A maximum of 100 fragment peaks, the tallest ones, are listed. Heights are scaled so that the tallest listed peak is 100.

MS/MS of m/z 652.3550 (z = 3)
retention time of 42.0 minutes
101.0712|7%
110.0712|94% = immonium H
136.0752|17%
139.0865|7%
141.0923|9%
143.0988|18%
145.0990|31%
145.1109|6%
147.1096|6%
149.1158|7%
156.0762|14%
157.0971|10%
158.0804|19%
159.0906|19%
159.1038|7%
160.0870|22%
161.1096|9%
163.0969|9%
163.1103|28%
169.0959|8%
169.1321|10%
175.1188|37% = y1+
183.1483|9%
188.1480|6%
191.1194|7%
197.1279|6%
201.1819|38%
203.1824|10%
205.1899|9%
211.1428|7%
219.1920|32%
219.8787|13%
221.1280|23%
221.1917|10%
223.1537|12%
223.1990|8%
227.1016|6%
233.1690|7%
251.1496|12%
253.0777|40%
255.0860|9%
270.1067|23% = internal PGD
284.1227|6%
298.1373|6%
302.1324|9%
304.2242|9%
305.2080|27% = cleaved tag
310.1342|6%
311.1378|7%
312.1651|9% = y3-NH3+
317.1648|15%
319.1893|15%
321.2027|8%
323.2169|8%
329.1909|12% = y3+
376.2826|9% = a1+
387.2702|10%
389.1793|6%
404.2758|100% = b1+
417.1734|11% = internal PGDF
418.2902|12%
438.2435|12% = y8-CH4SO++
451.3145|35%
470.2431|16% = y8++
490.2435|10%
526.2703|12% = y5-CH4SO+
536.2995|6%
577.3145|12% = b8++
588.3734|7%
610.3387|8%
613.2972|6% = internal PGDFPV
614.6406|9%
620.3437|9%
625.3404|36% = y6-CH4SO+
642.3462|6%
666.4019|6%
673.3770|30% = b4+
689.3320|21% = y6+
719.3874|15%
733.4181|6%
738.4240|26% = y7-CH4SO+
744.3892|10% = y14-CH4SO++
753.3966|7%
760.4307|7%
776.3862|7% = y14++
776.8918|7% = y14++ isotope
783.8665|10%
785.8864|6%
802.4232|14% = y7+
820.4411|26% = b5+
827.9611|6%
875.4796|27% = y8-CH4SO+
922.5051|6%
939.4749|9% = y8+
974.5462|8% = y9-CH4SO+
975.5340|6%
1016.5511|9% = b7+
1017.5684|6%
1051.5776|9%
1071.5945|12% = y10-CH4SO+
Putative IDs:
1. [iTRAQ8plex]-VPGDFPVHLVM[Oxidation]NPGR | 99%
Modifications: an iTRAQ 8-plex tag on the N-terminus and oxidation on M11
Molecular formula: C81[13C]7H139N24[15N]O23S
Theoretical neutral mass: 1954.0402 Da
Mass error: +1.5 ppm
Intensity explained: 43%
Bonds covered: 8 of 14
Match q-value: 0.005
Residues the ladder does not order: P2-D4, P6-V7, V10-N12, P13-G14

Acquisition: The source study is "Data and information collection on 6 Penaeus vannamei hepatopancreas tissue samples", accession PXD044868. The biological source of the sample is Penaeus vannamei. Recorded for this sample: material: hepatopancreas; treatment: white spot syndrome virus infection; time: 12 h post infection. The protease here was trypsin. The mass spectrometer used for acquisition was Q Exactive HF.